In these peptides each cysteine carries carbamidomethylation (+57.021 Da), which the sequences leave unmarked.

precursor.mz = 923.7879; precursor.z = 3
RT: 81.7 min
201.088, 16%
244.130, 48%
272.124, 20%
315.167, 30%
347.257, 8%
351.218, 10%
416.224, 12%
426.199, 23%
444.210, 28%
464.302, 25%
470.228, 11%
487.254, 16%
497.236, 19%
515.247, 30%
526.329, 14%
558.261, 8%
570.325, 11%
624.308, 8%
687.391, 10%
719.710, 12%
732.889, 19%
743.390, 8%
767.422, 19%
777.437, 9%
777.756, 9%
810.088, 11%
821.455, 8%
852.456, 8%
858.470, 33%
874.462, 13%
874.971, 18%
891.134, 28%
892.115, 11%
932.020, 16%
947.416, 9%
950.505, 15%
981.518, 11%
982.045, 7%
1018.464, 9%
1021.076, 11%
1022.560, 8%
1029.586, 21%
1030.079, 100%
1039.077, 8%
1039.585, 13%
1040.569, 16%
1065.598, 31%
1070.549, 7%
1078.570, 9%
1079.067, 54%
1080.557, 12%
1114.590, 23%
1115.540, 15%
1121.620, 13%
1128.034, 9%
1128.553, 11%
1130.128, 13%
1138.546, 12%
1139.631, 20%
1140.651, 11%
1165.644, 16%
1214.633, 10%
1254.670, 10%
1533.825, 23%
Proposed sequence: SGVAEAPVGS[Phospho]K[Label:2H(4)]APS[Phospho]IDGK[Label:2H(4)]EELDLAEK[Label:2H(4)] [90%]
Formula: C111H175[2H]12N29O48P2; Calculated monoisotopic mass: 2768.3312 Da; Cleavages seen: 11 of 25; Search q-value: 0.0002; Taxon: Homo sapiens; Measured neutral mass: 2768.342 Da; Order taken from the database: S1-V3, P7-A12, P13-I15, G17-K18, E20-D22, A24-K26
Annotated peaks: 1079.067 y(20)-H3PO4++, 244.130 b(3), 1065.598 y(9)-NH3, 515.247 b(6), 315.167 b(4), 444.210 b(5), 891.134 prec-H3PO4+++, 464.302 y(4), 1533.825 y(14)-H3PO4, 426.199 b(5)-H2O, 1114.590 y(21)-H3PO4++, 1139.631 y(10), 272.124 internal-AEA, 497.236 b(6)-H2O, 767.422 y(14)-H3PO4++, 487.254 a(6), 201.088 internal-AE, 1040.569 b(12)-H3PO4, 950.505 y(8), 1138.546 b(12), 570.325 y(10)++, 351.218 y(3), 1214.633 y(23)-H3PO4++, 1254.670 y(11), 624.308 internal-PVGS[Phospho]K[Label:2H(4)]A, 821.455 y(7)

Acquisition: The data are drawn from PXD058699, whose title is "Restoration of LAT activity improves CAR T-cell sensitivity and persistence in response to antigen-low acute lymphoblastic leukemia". The sample was prepared from Homo sapiens. Sample conditions: strain: Jurkat (CD22BBz CAR clone) co-incubated with NALM6; material: cells; time: 15 min co-incubation; extract: phosphopeptides (TiO2 and Fe-NTA enrichment); fraction: high pH fraction 11. The digest was prepared with trypsin. Instrument = Q Exactive HF-X; fragmentation = HCD.